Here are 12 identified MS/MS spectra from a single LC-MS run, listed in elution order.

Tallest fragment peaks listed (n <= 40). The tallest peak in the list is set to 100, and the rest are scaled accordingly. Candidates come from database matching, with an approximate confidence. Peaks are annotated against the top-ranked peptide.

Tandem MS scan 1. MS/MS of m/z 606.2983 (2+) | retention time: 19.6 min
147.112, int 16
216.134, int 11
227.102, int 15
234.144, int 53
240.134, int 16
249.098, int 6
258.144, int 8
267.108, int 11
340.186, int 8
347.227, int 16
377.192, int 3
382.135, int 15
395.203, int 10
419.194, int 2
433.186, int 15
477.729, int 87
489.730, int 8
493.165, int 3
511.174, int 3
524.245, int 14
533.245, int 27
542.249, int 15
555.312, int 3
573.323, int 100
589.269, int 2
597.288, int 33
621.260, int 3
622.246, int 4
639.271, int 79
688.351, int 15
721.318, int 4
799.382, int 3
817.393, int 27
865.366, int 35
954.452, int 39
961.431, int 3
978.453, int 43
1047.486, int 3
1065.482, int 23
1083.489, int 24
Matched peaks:
ion	m/z
y1 +K	147.112
y2 +S	234.144
y3 +I	347.227
y5 +PE	573.323
y6 +D	688.351
y7 +E	817.393
y8 +H	954.452
y8^2+	477.729
y9 +E	1083.489
y9^2+	542.249
b2 +KE	258.144
b3 +H	395.203
b4 +E	524.245
b5 +D	639.271
b7 +PE	865.366
b7^2+	433.186
b8 +I	978.453
b8^2+	489.730
b9 +S	1065.482
b9^2+	533.245
y2-H2O	216.134
y5-H2O	555.312
y7-H2O	799.382
b2-H2O	240.134
b3-H2O	377.192
b5-H2O	621.260
b5-NH3	622.246
b8-NH3	961.431
precursor-H2O^2+	597.288
internal PE	227.102
internal EH-H2O	249.098
internal EH	267.108
internal PEI	340.186
internal HED	382.135
internal EHED	511.174
Best match: KEHEDPEISK, probability 99%
Monoisotopic mass: 1210.5830 Da; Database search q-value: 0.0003; Neutral mass: 1210.582 Da

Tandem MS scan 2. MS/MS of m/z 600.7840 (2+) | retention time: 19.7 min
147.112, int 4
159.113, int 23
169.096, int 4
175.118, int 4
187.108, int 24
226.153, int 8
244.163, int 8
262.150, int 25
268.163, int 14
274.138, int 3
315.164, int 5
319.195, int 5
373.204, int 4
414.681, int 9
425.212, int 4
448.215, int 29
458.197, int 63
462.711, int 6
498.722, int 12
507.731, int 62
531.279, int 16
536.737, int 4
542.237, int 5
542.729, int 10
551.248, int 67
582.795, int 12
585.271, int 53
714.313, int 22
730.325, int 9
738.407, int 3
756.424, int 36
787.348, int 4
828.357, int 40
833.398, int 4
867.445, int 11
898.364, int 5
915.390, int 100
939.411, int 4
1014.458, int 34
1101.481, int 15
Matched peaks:
ion	m/z
y1 +R	175.118
y2 +S	262.150
y4 +GE	448.215
y5 +H	585.271
y6 +E	714.313
y7 +N	828.357
y7^2+	414.681
y8 +S	915.390
y8^2+	458.197
y9 +V	1014.458
y9^2+	507.731
y10 +S	1101.481
y10^2+	551.248
b2 +VS	187.108
b4 +VS	373.204
b9	939.411
y8-NH3	898.364
y9-H2O^2+	498.722
y10-H2O^2+	542.237
y10-NH3^2+	542.729
b2-H2O	169.096
b3-H2O	268.163
a2	159.113
internal SVS	274.138
Best match: VSVSNEHGESR, probability 99%
Monoisotopic mass: 1199.5531 Da; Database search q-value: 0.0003; Neutral mass: 1199.553 Da

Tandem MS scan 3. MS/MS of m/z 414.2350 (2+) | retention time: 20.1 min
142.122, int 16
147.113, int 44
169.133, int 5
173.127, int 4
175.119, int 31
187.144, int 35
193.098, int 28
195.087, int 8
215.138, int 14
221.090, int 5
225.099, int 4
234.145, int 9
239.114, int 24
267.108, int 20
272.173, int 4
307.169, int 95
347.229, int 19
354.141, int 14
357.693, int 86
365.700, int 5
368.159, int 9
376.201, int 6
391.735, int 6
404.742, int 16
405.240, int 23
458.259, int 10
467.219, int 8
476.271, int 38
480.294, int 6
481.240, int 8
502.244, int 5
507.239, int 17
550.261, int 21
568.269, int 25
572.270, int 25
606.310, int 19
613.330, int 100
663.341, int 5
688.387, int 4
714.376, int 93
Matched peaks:
ion	m/z
y1 +K	147.113
y3 +SL	347.229
y4 +E	476.271
y5 +H	613.330
y5^2+	307.169
y6 +T	714.376
y6^2+	357.693
b2 +IT	215.138
b4 +HE	481.240
b5 +S	568.269
y4-H2O	458.259
b5-H2O	550.261
b6-H2O	663.341
a2	187.144
internal TH	239.114
internal HE	267.108
internal HES	354.141
internal THE	368.159
Best match: ITHESLK, probability 99%
Monoisotopic mass: 826.4549 Da; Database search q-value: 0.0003; Neutral mass: 826.455 Da

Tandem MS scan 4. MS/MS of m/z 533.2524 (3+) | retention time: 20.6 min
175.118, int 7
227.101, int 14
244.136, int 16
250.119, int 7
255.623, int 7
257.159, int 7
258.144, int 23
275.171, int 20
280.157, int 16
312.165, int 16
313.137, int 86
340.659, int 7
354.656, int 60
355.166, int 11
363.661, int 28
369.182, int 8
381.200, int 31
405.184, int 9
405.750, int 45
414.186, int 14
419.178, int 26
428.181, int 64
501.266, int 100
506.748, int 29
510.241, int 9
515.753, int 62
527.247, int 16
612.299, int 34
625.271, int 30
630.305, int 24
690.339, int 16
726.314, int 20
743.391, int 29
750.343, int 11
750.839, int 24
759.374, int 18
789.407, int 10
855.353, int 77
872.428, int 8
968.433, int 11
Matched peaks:
ion	m/z
y2 +QK	275.171
y4 +PE	501.266
y5 +E	630.305
y6 +I	743.391
y7 +E	872.428
b2 +RS	244.136
b3 +H	381.200
b4 +E	510.241
b4^2+	255.623
b5 +D	625.271
b5^2+	313.137
b6 +T	726.314
b6^2+	363.661
b7 +E	855.353
b7^2+	428.181
b8 +I	968.433
y2-H2O	257.159
y2-NH3	258.144
y5-H2O	612.299
b6-H2O^2+	354.656
b7-H2O^2+	419.178
precursor-H2O^3+	527.247
internal EP	227.101
Best match: RSHEDTEIEPEQK, probability 99%
Monoisotopic mass: 1596.7380 Da; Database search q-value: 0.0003; Neutral mass: 1596.735 Da

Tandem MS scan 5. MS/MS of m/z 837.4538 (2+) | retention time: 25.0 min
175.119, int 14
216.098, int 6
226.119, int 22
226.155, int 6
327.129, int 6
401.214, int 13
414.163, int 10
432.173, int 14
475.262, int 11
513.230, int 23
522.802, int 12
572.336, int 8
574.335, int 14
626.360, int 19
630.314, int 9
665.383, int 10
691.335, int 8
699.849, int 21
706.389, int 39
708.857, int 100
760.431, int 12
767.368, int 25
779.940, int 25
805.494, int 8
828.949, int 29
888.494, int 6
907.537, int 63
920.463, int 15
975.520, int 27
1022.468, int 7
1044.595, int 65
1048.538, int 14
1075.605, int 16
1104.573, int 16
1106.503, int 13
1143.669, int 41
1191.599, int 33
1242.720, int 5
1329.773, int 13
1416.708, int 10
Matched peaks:
ion	m/z
y1 +R	175.119
y3 +PE	401.214
y5 +PK	626.360
y8 +APL	907.537
y9 +H	1044.595
y9^2+	522.802
y10 +V	1143.669
y10^2+	572.336
y11 +V	1242.720
y12 +S	1329.773
y12^2+	665.383
y14^2+ +TQ	779.940
b4	432.173
b6 +VV	630.314
b7 +H	767.368
b10 +APL	1048.538
b3-H2O	327.129
b4-H2O	414.163
b5-H2O	513.230
precursor-NH3^2+	828.949
internal QS	216.098
internal PK	226.155
Best match: DTQSVVHAPLPKPER, probability 98%
Monoisotopic mass: 1672.8897 Da; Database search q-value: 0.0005; Neutral mass: 1672.893 Da

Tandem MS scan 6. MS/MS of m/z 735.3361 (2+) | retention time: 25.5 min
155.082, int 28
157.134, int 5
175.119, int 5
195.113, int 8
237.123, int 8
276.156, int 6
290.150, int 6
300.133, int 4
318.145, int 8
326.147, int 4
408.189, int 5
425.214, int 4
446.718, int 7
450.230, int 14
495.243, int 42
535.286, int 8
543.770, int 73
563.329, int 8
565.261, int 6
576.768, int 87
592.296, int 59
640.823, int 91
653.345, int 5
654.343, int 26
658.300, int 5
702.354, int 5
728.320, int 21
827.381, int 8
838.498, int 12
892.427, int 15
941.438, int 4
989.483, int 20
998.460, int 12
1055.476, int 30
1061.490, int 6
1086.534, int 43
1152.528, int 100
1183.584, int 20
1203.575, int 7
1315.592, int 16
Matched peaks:
ion	m/z
y1 +R	175.119
y4 +TSS	450.230
y5 +D	565.261
y6 +Y	728.320
y7 +V	827.381
y8 +N	941.438
y9 +G	998.460
y10 +G	1055.476
y11 +P	1152.528
y11^2+	576.768
y12 +Y	1315.592
y12^2+	658.300
b2 +GP	155.082
b3 +Y	318.145
b3-H2O	300.133
a3	290.150
internal PGGN	326.147
internal PGGNV	425.214
Best match: GPYPGGNVYDTSSR, probability 99%
Monoisotopic mass: 1468.6583 Da; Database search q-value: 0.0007; Neutral mass: 1468.658 Da

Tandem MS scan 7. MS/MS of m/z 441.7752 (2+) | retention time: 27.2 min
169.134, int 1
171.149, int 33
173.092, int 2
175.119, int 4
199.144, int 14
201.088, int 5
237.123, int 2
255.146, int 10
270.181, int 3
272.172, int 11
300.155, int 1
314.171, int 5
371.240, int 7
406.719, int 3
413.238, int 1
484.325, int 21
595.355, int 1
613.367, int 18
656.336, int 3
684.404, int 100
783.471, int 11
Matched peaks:
ion	m/z
y1 +R	175.119
y2 +P	272.172
y3 +V	371.240
y4 +L	484.325
y5 +E	613.367
y6 +A	684.404
y7 +V	783.471
b2 +VV	199.144
b3 +A	270.181
y2-NH3	255.146
y5-H2O	595.355
a2	171.149
internal AE-CO	173.092
internal AE	201.088
internal VAE	300.155
internal AEL	314.171
internal VAEL	413.238
Best match: VVAELVPR, probability 90% or VVAEIVPR, probability 5%
Monoisotopic mass: 881.5335 Da; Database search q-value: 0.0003; Neutral mass: 881.536 Da

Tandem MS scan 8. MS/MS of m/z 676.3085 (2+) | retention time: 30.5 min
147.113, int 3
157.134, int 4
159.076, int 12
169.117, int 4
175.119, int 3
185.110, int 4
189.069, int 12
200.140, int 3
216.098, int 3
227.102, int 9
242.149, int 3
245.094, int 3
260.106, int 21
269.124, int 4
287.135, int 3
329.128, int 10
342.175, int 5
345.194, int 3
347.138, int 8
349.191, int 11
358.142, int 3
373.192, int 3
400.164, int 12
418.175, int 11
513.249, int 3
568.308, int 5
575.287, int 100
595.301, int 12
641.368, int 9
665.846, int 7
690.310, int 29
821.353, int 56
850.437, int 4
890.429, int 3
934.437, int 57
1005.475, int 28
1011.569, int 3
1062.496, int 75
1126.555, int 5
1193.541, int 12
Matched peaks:
ion	m/z
y1 +K	147.113
y3 +MA	349.191
y5 +PE	575.287
y6 +D	690.310
y7 +M	821.353
y8 +L	934.437
y9 +A	1005.475
y10 +G	1062.496
y11 +M	1193.541
b2 +SA	159.076
b4 +MG	347.138
b5 +A	418.175
y2-H2O	200.140
b4-H2O	329.128
b5-H2O	400.164
b6-H2O	513.249
internal MG	189.069
internal PE	227.102
internal GAL	242.149
internal AMG	260.106
internal PEM	358.142
internal MGAL	373.192
Best match: SAMGALMDPEMAK, probability 99%
Monoisotopic mass: 1350.5982 Da; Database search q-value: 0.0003; Neutral mass: 1350.602 Da

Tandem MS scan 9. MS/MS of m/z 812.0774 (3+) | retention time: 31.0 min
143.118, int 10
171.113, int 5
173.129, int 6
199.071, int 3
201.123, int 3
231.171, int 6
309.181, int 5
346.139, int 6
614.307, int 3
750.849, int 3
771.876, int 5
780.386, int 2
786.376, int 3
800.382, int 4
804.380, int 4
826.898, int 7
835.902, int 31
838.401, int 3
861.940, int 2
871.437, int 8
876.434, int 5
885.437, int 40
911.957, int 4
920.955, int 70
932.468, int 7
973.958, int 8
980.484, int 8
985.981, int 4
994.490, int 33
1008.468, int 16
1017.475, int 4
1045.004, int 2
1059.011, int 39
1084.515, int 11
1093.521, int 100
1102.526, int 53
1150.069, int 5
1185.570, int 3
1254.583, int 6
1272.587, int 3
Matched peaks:
ion	m/z
y2 +IV	231.171
b2 +GL	171.113
b9	804.380
b10 +K	932.468
b16^2+	771.876
b17^2+ +Q	835.902
b18^2+ +V	885.437
b19^2+ +A	920.955
b20^2+ +F	994.490
b21^2+ +E	1059.011
b22^2+ +S	1102.526
b17-H2O^2+	826.898
b18-H2O^2+	876.434
b19-H2O^2+	911.957
b20-NH3^2+	985.981
b22-H2O^2+	1093.521
b23-H2O^2+	1150.069
a2	143.118
internal SL-CO	173.129
internal SL	201.123
Best match: GLGDSSSSLKPTSSHTQVAFESIV, probability 90%
Monoisotopic mass: 2433.2023 Da; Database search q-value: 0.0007; Neutral mass: 2433.210 Da

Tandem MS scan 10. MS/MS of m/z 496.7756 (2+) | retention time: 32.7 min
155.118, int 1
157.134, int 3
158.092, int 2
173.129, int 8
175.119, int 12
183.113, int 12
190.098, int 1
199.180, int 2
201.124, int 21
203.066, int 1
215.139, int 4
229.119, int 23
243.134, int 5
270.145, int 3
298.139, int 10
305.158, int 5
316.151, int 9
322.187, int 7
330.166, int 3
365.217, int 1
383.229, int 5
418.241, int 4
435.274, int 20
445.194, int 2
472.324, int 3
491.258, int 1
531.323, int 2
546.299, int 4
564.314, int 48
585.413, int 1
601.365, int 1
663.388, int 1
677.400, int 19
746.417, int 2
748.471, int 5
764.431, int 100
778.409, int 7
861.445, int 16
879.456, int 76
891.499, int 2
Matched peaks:
ion	m/z
y1 +R	175.119
y2 +F	322.187
y3 +L	435.274
y4 +E	564.314
y5 +L	677.400
y6 +S	764.431
y7 +D	879.456
b2 +LD	229.119
b3 +S	316.151
y1-NH3	158.092
y2-NH3	305.158
y3-NH3	418.241
y4-H2O	546.299
y6-H2O	746.417
y7-H2O	861.445
b3-H2O	298.139
a2	201.124
internal DS	203.066
internal LE-CO	215.139
internal LE	243.134
internal SLE	330.166
internal DSLE	445.194
Best match: LDSLELFR, probability 99%
Monoisotopic mass: 991.5338 Da; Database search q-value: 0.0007; Neutral mass: 991.537 Da

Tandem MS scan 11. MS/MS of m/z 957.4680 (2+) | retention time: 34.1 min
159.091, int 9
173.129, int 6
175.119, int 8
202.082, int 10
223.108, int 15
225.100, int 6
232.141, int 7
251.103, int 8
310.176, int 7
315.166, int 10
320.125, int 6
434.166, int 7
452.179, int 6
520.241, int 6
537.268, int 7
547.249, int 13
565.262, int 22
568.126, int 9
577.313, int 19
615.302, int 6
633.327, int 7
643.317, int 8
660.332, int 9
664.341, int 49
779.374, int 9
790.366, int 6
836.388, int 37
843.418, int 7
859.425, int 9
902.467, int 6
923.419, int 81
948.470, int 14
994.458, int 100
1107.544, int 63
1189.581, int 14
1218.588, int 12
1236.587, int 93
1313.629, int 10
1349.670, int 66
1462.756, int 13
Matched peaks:
ion	m/z
y1 +R	175.119
y2 +G	232.141
y5 +PTF	577.313
y6 +S	664.341
y7 +D	779.374
y8 +G	836.388
y9 +S	923.419
y10 +A	994.458
y11 +L	1107.544
y12 +E	1236.587
y13 +L	1349.670
y14 +L	1462.756
b2 +SY	251.103
b4 +SN	452.179
b5 +L	565.262
b3-H2O	320.125
b4-H2O	434.166
b5-H2O	547.249
b6-H2O	660.332
b7-NH3	790.366
b8-H2O	902.467
a2	223.108
a5	537.268
precursor-H2O^2+	948.470
internal SN	202.082
internal SNL	315.166
Best match: SYSNLLELASGDSPTFGR, probability 99%
Monoisotopic mass: 1912.9167 Da; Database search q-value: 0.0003; Neutral mass: 1912.921 Da

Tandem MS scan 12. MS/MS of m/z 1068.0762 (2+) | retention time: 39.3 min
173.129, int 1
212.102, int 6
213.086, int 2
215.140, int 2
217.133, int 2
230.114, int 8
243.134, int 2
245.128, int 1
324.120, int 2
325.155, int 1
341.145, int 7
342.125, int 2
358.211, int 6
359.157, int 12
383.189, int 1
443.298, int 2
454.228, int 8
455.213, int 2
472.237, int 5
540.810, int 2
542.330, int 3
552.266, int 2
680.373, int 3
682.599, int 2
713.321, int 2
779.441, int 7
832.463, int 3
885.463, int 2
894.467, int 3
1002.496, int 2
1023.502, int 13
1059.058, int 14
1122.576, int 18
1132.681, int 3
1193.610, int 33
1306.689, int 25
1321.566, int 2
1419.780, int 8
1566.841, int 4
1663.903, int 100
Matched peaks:
ion	m/z
y6	680.373
y7 +V	779.441
y8 +D	894.467
y9 +E	1023.502
y10 +V	1122.576
y11 +A	1193.610
y12 +L	1306.689
y13 +L	1419.780
y14 +F	1566.841
y15 +P	1663.903
y15^2+	832.463
b2 +QT	230.114
b3 +E	359.157
b4 +L	472.237
b2-H2O	212.102
b2-NH3	213.086
b3-H2O	341.145
b3-NH3	342.125
b4-H2O	454.228
b4-NH3	455.213
b5-NH3	552.266
precursor-H2O^2+	1059.058
internal IT	215.140
internal PF-CO	217.133
internal EL	243.134
internal PF	245.128
internal LPF	358.211
internal PFLLA	542.330
Best match: QTELPFLLAVEDVFSITGR, probability 99%
Monoisotopic mass: 2134.1310 Da; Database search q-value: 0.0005; Neutral mass: 2134.138 Da

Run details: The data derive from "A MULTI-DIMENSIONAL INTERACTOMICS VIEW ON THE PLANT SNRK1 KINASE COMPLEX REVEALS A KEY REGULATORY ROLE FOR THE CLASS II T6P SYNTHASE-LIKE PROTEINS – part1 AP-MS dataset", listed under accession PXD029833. Sample species: Arabidopsis thaliana. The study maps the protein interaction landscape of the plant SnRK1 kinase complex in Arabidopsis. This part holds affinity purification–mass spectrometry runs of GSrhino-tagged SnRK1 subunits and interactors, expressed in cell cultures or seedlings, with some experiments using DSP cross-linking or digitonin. The peptides come from proteins digested with trypsin.